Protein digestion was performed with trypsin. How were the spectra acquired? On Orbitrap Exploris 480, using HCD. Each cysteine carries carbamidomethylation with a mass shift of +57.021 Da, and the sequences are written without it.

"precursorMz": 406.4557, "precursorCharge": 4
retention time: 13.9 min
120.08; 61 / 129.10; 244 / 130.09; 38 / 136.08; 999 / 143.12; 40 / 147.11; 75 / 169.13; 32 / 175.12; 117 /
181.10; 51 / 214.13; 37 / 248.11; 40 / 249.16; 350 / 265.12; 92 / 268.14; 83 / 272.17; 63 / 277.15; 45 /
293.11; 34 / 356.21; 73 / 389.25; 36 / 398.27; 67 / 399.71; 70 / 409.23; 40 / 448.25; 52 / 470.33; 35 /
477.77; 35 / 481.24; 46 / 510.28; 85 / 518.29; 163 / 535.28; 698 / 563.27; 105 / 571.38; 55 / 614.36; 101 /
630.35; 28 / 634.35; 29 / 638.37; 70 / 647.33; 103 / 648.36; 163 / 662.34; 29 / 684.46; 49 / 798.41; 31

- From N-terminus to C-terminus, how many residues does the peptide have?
  Residues: 12.

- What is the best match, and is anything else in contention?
  GRWYVYCKTHPR
How sure: 0.99

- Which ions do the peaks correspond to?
  136.08,imm. Y
175.12,y1
214.13,b2
272.17,y2
399.71,y6^2+
409.23,y3
481.24,y7^2+
510.28,y4
563.27,b4
634.35,a5
638.37,y5
662.34,b5
798.41,y6